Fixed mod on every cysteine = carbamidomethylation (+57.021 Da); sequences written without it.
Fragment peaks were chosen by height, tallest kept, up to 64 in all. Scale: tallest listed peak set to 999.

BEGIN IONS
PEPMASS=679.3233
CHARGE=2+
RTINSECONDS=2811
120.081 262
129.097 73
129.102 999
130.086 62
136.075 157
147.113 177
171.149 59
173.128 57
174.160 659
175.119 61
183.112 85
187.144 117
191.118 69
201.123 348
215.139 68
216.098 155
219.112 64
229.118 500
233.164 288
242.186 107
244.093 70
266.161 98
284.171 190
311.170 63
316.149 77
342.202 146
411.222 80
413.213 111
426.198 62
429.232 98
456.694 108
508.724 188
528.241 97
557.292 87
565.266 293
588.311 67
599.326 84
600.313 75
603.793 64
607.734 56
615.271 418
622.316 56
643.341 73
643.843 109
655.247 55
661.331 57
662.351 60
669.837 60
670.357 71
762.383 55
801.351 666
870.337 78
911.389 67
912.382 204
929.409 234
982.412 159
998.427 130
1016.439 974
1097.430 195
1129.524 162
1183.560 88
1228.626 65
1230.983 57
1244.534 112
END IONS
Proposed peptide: LDISQWSDEHK - secure
Molecular formula: C59H88N16O21
Monoisotopic mass: 1356.6310 Da
Matched intensity: 62%
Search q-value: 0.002
From protein: Glucan 1,3-beta-glucosidase (XOG1, P29717)
Protein positions: 368-378
Neutral mass: 1356.632 Da
Assignments: 129.102 y1-H2O; 130.086 y1-NH3; 147.113 y1; 201.123 a2; 216.098 SQ internal; 229.118 b2; 266.161 y2-H2O; 284.171 y2; 316.149 DIS internal; 342.202 b3; 411.222 b4-H2O; 413.213 y3; 429.232 b4; 456.694 y7-NH3++; 508.724 y8++; 528.241 y4; 557.292 b5; 565.266 y9++; 615.271 y5; 801.351 y6; 912.382 y7-NH3; 929.409 y7; 998.427 y8-H2O; 1016.439 y8; 1129.524 y9

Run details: The origin of the sample is Candida albicans. Cleaved with trypsin. Acquired on Q Exactive HF.